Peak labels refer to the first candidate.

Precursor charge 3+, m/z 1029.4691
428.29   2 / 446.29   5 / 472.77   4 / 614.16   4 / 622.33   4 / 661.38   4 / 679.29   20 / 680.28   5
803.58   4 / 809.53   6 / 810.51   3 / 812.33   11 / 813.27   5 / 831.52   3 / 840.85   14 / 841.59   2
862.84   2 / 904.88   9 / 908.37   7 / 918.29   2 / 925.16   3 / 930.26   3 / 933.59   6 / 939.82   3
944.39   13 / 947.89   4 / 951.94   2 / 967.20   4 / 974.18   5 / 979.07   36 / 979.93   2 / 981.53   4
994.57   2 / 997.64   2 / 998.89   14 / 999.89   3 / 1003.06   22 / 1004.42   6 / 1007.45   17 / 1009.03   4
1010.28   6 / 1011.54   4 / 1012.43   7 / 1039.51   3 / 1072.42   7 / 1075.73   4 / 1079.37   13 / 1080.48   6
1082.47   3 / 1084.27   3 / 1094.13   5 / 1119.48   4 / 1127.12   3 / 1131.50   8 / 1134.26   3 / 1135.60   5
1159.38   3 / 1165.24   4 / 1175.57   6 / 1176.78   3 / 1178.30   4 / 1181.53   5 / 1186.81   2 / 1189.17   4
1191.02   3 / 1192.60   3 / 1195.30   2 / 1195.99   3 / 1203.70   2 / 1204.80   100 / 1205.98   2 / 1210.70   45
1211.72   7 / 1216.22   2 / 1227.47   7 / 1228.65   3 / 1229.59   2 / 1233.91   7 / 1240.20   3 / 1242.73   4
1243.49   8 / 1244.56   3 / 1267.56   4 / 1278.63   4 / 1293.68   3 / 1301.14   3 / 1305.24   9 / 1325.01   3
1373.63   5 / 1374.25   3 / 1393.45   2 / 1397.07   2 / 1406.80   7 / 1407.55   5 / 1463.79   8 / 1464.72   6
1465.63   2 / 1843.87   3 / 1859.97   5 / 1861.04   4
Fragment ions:
- y10, 944.39
- y13, 1227.47
- y17^2, 812.33
- y18^2, 840.85
- y19^2, 904.88
- y25^2, 1204.80
- y26^2, 1240.20
- y28^2, 1325.01
- y29^2, 1373.63
- b8, 679.29
- b13, 1131.50
- b14, 1278.63
- b16, 1463.79
- b20, 1859.97
- b21^2, 979.07
- b29-H2O^2, 1305.24
- b8 M+1, 680.28
- y13 M+1, 1228.65
- b16 M+1, 1464.72
- b20 M+1, 1861.04
Peptide matches: {"GLP[+15.9949]GPP[+15.9949]GAP[+15.9949]GPQGFQGPP[+15.9949]GEPGEP[+15.9949]GGSGP[+15.9949]MGPR": 0.35}

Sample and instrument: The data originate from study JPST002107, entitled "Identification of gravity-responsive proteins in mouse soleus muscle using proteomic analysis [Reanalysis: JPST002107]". Sample: Mus musculus. Soleus muscle proteins, apparently split into soluble and insoluble fractions, tryptic digestion, LC-MS/MS data-dependent acquisition on LTQ Orbitrap Elite; Mascot search against UniProt, 1% FDR; label-free quantification in Progenesis. The sample: strain: C57BL/6J; material: soleus muscle; treatment: hypergravity. The sample was digested using trypsin. MS/MS acquired on LTQ Orbitrap Elite. Fragment masses are of low resolution, good to about 0.5 m/z.